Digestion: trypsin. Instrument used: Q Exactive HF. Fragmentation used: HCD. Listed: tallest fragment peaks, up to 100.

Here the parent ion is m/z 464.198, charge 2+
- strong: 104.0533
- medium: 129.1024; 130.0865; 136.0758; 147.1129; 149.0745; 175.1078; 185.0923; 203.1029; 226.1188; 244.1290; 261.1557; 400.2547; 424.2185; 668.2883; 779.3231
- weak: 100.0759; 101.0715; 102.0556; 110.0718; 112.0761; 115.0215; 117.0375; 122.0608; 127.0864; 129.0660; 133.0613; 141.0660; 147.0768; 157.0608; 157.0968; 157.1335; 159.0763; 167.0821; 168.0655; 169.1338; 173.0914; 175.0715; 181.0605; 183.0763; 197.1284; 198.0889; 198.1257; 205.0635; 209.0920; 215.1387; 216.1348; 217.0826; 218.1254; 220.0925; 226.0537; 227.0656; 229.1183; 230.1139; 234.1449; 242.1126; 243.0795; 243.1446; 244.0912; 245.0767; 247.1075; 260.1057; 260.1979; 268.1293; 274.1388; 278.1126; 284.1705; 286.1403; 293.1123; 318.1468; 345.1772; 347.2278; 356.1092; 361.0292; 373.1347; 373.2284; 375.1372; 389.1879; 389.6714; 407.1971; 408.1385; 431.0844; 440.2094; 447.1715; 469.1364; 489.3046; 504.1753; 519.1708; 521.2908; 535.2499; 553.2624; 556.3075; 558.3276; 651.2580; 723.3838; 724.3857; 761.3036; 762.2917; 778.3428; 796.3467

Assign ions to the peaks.
147.11: y1 +K
261.16: y2 +N
424.22: y3 +Y
553.26: y4 +E
668.29: y5 +D
796.35: y6 +Q
260.11: b2 +MQ
375.14: b3 +D
504.18: b4 +E
129.10: y1-H2O
130.09: y1-NH3
243.14: y2-H2O
244.13: y2-NH3
535.25: y4-H2O
268.13: y4-H2O^2
651.26: y5-NH3
778.34: y6-H2O
779.32: y6-NH3
389.67: y6-H2O^2
243.08: b2-NH3
217.08: int(DE-CO)
227.07: int(DE-H2O)
244.09: int(QD)
245.08: int(DE)
278.11: int(YN)
293.11: int(EY)
373.13: int(QDE)
408.14: int(DEY)
101.07: imm. Q
102.06: imm. E
104.05: imm. M
136.08: imm. Y

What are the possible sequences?
MQDEYNK 99%